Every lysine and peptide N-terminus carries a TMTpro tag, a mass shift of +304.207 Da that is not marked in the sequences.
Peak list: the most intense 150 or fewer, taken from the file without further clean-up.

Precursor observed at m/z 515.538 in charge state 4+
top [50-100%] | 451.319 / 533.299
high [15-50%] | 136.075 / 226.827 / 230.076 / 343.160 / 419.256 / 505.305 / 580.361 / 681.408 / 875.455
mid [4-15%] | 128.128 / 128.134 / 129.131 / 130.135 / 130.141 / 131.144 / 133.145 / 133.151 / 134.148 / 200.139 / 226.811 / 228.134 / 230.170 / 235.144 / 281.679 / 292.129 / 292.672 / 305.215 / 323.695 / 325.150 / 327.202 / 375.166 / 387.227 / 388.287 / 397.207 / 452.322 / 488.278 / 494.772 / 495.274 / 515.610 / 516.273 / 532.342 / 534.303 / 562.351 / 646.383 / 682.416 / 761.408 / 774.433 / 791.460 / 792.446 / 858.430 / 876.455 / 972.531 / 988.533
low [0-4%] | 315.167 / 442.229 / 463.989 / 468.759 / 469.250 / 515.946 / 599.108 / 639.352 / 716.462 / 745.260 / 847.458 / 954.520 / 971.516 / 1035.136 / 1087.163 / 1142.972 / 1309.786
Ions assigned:
451.319: y(1)
580.361: y(2)
681.408: y(3)
972.531: y(5)
419.256: b(1)
533.299: b(2)
646.383: b(3)
761.408: b(4)
875.455: b(5)
988.533: b(6)
562.351: y(2)-H2O
281.679: y(2)-H2O++
791.460: y(4)-H2O
792.446: y(4)-NH3
954.520: y(5)-H2O
858.430: b(5)-NH3
971.516: b(6)-NH3
505.305: a(2)
847.458: a(5)
200.139: int. NL-CO
228.134: int. NL
230.076: int. DN
292.129: int. YQ
327.202: int. NLV
343.160: int. NLD
442.229: int. DNLV
136.075: immonium Y
305.215: tag ion
128.128: reporter ion
128.134: reporter ion
129.131: reporter ion
130.135: reporter ion
130.141: reporter ion
131.144: reporter ion
133.145: reporter ion
133.151: reporter ion
134.148: reporter ion
452.322: y(1) 13C
534.303: b(2) 13C
682.416: y(3) 13C
876.455: b(5) 13C
Match: NNLDNLVYQTEK - 0.99
Intensity explained: 75%
Cleavages seen: 10 of 11
Protein: Chaperone protein DnaK (dnaK, Q6MNF8)
Location: 529-540
Organism: Bdellovibrio bacteriovorus
Observed mass: 2058.123 Da

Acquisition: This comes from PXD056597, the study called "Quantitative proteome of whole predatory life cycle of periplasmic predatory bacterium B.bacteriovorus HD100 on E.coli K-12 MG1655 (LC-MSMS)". Sample organism: Bdellovibrio bacteriovorus HD100. Recorded for this sample: strain: HD100 and K-12 MG1655; material: cell pellet; genotype: wild type; medium: Ca/HEPES buffer. Protein digestion was performed with trypsin. Which instrument? Orbitrap Fusion Lumos.